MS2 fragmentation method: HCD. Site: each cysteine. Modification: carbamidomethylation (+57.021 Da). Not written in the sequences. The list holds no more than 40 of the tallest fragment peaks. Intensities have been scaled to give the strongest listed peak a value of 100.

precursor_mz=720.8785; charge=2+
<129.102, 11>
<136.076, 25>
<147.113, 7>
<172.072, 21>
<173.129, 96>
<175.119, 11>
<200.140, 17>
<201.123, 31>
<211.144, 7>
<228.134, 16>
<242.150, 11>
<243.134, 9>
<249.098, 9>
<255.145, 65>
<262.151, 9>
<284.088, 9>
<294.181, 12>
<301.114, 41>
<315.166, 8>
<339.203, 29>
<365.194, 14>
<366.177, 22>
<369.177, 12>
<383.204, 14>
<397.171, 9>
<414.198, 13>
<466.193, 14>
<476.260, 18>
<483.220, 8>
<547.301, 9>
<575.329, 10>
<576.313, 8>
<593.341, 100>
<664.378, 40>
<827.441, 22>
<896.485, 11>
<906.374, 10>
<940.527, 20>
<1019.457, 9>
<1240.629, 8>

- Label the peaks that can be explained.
  * 255.145 = y2 +HV
* 383.204 = y3 +Q
* 593.341 = y5 +PL
* 664.378 = y6 +A
* 827.441 = y7 +Y
* 940.527 = y8 +L
* 1240.629 = y11 +NGE
* 201.123 = b2 +SI
* 315.166 = b3 +N
* 365.194 = y3-H2O
* 366.177 = y3-NH3
* 576.313 = y5-NH3
* 483.220 = b5-H2O
* 173.129 = a2
* 172.072 = internal NG
* 200.140 = internal IN-CO
* 211.144 = internal PL
* 228.134 = internal IN
* 242.150 = internal LQ
* 243.134 = internal EL
* 301.114 = internal NGE
* 339.203 = internal PLQ
* 414.198 = internal INGE
* 476.260 = internal PLQH
* 136.076 = imm(Y)

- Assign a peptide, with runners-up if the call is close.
  SINGELYAPLQHV
Probability: 99%

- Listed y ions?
  y2, y3, y5, y6, y7, y8 and y11.

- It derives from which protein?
  Sorting nexin-27 (SNX27, Q96L92), residues 69 to 81.

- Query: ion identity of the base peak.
  The ion observed at m/z 593.341 is y5. It represents the last 5 residues (PLQHV), charge 1+.